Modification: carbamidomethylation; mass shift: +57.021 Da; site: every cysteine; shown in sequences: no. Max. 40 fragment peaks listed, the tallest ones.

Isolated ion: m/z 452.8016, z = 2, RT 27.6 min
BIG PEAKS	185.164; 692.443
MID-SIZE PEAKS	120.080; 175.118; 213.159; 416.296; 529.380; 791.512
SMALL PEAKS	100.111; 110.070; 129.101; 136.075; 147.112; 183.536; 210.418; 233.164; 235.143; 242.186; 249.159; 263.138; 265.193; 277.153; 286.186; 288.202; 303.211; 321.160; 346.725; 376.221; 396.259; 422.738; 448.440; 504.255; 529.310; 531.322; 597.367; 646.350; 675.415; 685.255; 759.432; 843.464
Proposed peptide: IVYILKR - 0.99
Calculated monoisotopic mass: 903.5906 Da | Protein match: DNA gyrase subunit A (gyrA, A5FGR8) | Order not fixed by the main ion series: none
Interpreted peaks:
  136.075 imm. Y
  175.118 y1
  185.164 a2
  213.159 b2
  235.143 int. VY-CO
  242.186 int. LK
  249.159 int. YI-CO
  263.138 int. VY
  265.193 y4++
  277.153 int. YI
  286.186 y2-NH3
  303.211 y2
  346.725 y5++
  376.221 b3
  396.259 y6++
  416.296 y3
  529.380 y4
  675.415 y5-NH3
  692.443 y5
  791.512 y6

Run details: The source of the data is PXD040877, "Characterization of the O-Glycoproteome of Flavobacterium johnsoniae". Species of origin: Flavobacterium johnsoniae UW101. Conditions of this sample: strain: UW101; extract: SDS-PAGE gel bands, trypsin digest. Proteins were proteolysed with trypsin. Acquisition was done on Orbitrap Fusion Lumos.